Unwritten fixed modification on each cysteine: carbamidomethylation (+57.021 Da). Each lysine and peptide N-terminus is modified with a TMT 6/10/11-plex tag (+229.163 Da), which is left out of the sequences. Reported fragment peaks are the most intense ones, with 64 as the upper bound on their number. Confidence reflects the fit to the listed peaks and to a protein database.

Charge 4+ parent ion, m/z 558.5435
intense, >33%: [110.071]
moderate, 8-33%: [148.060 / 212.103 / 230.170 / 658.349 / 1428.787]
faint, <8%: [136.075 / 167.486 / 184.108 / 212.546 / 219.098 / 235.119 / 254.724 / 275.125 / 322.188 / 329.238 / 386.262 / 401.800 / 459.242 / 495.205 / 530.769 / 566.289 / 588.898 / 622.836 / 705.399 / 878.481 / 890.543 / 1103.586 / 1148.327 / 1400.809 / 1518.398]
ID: RDQNYPGAIAIHHPNVAE - probable
PTMs: only the fixed ones
Error: +0.1 ppm
Explained intensity: 80%
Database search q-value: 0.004
Protein: Protease 1 (P15636)
Position in protein: 342-359
Species: Achromobacter lyticus
Measured neutral mass: 2230.145 Da
Residues whose order the peaks leave open: R1-G7, H12-V16
Matched peaks:
imm(H) 110.071
imm(Y) 136.075
y1 148.060
int. PN-CO 184.108
int. PN 212.103
y2 219.098
tag ion 230.170
int. HP 235.119
int. HH 275.125
int. AIH 322.188
int. AIHH 459.242
b7(2+) 530.769
b8(2+) 566.289
b9(2+) 622.836
b10(2+) 658.349
b11 1428.787

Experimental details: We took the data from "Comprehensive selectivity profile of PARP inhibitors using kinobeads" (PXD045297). In terms of species, the sample is from Homo sapiens. Sample details: material: lysate mix of HEK293, K-562, HepG2 cells and placenta; method: kinobeads pull-down, TMT labelled. Protein digestion was performed with trypsin.